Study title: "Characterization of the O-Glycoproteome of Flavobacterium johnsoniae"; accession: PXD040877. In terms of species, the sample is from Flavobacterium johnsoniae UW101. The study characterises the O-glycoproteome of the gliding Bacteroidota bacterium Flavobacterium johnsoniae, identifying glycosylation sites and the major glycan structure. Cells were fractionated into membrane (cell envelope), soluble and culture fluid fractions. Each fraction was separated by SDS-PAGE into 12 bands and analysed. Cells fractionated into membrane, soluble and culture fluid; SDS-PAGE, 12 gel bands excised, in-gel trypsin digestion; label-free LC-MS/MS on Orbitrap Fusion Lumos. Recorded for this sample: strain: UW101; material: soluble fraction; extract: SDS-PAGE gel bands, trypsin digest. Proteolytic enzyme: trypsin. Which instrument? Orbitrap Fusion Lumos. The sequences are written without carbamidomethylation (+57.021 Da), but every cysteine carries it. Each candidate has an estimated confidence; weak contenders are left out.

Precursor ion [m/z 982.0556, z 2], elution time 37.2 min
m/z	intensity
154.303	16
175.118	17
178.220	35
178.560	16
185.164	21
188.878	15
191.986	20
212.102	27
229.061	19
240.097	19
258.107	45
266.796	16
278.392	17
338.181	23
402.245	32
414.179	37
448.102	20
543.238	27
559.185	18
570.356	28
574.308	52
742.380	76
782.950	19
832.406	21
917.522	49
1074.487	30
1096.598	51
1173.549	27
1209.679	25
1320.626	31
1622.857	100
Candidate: VLKPGGMAILQIPQDLNR
Confidence: fairly high
Formula: C87H151N25O24S
Precursor mass error: -6.0 ppm
Backbone bonds with an ion: 6 of 17
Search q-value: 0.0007
Source protein: Methyltransferase type 11 (Fjoh_1761, A5FJ23)
Protein positions: 164-181
Neutral mass: 1962.097 Da
Order not shown by the fragments: V1-K3, P4-A8, L10-I12, P13-D15, L16-N17
Assigned peaks: [(175.12, "y1"), (185.16, "a2"), (212.10, "internal-PGG"), (402.25, "y3"), (414.18, "internal-PGGMA"), (742.38, "y6"), (1096.60, "y9"), (1209.68, "y10"), (1622.86, "y15")]